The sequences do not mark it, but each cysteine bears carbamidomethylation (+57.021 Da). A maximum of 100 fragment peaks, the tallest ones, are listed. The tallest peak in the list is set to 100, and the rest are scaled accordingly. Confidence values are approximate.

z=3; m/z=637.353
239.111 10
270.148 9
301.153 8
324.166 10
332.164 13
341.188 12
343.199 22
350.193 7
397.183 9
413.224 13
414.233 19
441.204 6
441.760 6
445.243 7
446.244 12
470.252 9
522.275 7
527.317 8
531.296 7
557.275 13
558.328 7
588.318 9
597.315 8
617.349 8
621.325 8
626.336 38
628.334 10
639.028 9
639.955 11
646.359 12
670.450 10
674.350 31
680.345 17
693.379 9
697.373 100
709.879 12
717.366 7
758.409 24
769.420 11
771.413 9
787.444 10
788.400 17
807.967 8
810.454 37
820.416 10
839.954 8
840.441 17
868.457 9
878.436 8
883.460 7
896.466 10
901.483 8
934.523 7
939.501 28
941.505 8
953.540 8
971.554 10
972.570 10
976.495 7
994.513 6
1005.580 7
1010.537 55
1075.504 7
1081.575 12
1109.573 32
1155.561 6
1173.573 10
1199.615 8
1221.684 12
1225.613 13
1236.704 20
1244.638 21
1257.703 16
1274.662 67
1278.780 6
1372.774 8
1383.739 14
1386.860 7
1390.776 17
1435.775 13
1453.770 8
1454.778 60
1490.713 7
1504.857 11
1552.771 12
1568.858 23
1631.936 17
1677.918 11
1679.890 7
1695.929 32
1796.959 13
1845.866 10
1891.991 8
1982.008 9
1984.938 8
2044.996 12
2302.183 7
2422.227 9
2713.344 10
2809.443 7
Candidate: LTQLAM(+15.99)LLAEIANVTHR
Confidence: 0.99
Chemical formula: C83H144N24O25S
Theoretical neutral mass: 1909.0455 Da
Bonds covered: 13 of 16
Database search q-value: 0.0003
Taxon: Mus musculus
Order not fixed by the main ion series: N13-V14, T15-R17
Fragment assignments:
332.164  internal LAM(+15.99)
343.199  b3
413.224  y3
414.233  internal TQLA
470.252  y8^2
527.317  b5
626.336  y5
646.359  a6
674.350  b6
680.345  y6-NH3
697.373  y6
769.420  b7-H2O
787.444  b7
810.454  y7
839.954  y15-NH3^2
939.501  y8
953.540  b9-H2O
971.554  b9
1010.537  y9
1236.704  y11
1383.739  y12
1390.776  y13-CH4SO
1454.778  y13
1677.918  y15-H2O
1695.929  y15
1796.959  y16

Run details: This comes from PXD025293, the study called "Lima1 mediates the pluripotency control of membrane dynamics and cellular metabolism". organism=Mus musculus. The study examines the role of Lima1 in mouse embryos and pluripotent stem cells, including its control by the naive pluripotency circuit and its function in membrane blebbing and mitochondrial energetics. This proteomics dataset identifies potential Lima1 interactors by proximity-dependent biotinylation followed by enrichment of biotinylated peptides. Sample details: treatment: proximity-dependent biotinylation of Lima1 interactors; extract: anti-biotin antibody enrichment of biotinylated peptides. Protease: trypsin. Recorded on timsTOF Pro. Fragment m/z values are singly charged equivalents where a charge could be assigned, and as recorded otherwise.